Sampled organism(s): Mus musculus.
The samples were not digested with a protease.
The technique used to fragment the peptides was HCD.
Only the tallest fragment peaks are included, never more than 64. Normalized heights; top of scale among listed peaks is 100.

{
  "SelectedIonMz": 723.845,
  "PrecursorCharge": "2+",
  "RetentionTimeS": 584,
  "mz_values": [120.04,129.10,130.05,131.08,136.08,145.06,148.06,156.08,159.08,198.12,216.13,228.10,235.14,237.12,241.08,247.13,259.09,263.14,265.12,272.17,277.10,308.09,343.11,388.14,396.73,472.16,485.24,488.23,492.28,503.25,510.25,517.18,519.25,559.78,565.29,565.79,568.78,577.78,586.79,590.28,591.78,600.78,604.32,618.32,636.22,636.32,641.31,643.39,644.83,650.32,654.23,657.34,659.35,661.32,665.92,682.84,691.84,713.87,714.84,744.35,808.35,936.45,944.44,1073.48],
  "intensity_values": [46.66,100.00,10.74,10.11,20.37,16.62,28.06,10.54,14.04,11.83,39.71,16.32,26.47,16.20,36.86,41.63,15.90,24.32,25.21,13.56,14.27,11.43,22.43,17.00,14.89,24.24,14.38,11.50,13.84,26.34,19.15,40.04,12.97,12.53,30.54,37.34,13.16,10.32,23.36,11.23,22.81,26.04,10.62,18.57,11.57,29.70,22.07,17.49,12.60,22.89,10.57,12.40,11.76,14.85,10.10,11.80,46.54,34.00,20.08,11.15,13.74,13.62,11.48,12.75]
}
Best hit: GTSKESAM[+15.9949]KTYVE 0.99
Chemical formula: C60H99N15O24S; Matched intensity: 36%; Bond coverage: 10 of 12; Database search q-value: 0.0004; From protein: Acyl-CoA-binding protein (Dbi, P31786); Species: Mus musculus; Residues the ladder does not order: G1-T2, S3-K4
Interpreted peaks:
m/z 148.06: y1
m/z 247.13: y2
m/z 944.44: y8
m/z 1073.48: y9
m/z 159.08: b2
m/z 503.25: b5
m/z 590.28: b6
m/z 661.32: b7
m/z 808.35: b8
m/z 936.45: b9
m/z 519.25: b10²⁺
m/z 600.78: b11²⁺
m/z 650.32: b12²⁺
m/z 130.05: y1-H2O
m/z 228.10: b3-H2O
m/z 485.24: b5-H2O
m/z 744.35: b8-CH4SO
m/z 510.25: b10-H2O²⁺
m/z 591.78: b11-H2O²⁺
m/z 641.31: b12-H2O²⁺
m/z 131.08: a2
m/z 691.84: p-CH4SO²⁺
m/z 714.84: p-H2O²⁺
m/z 492.28: int KTYV
m/z 136.08: immonium Y